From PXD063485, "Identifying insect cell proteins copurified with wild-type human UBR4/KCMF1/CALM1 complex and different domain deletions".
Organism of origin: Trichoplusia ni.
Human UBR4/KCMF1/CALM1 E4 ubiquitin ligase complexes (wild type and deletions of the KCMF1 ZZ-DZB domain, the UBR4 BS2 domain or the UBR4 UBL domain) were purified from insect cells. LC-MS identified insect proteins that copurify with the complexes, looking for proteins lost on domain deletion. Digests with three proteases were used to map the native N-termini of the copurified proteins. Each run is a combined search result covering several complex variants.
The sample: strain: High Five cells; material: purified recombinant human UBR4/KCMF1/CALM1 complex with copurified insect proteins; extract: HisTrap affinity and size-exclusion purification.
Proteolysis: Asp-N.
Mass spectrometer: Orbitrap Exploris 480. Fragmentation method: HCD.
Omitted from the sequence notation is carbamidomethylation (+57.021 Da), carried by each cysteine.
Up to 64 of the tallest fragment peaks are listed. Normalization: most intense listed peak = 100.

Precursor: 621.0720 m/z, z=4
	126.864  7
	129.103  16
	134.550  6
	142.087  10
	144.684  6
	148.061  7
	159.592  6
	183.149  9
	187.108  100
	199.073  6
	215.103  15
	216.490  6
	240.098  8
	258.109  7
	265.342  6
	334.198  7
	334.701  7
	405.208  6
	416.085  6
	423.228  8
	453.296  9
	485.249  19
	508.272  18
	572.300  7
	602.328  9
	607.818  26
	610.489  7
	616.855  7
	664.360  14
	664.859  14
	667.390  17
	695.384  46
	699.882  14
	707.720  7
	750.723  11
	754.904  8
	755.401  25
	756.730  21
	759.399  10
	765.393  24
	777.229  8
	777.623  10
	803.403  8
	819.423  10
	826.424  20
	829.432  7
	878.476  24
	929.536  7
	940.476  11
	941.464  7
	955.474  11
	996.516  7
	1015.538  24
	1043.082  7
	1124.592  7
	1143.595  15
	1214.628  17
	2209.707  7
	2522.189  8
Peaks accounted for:
148.061  y1 +E
602.328  y5
765.393  y6 +Y
878.476  y7 +L
1015.538  y8 +H
508.272  y8++
1143.595  y9 +Q
572.300  y9++
1214.628  y10 +A
607.818  y10++
664.360  y11++ +I
699.882  y12++ +A
215.103  b2 +DV
485.249  b4 +NR
695.384  b6 +PI
826.424  b7 +M
955.474  b8 +E
940.476  b16++
754.904  y13-H2O++
755.401  y13-NH3++
819.423  y14-H2O++
405.208  b7-NH3++
187.108  a2
667.390  a6
240.098  internal EQ-H2O
258.109  internal EQ
664.859  y11++ isotope
First choice: DVNRPIMEQAIAQHLYRQGLE (confidence 0.99)
Modifications: none | Molecular formula: C107H173N33O33S | Mass error: -0.2 ppm | Cleavages seen: 14 of 20 | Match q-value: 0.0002 | Measured neutral mass: 2480.259 Da | Order not fixed by the main ion series: D1-V2, N3-R4, P5-I6, R17-L20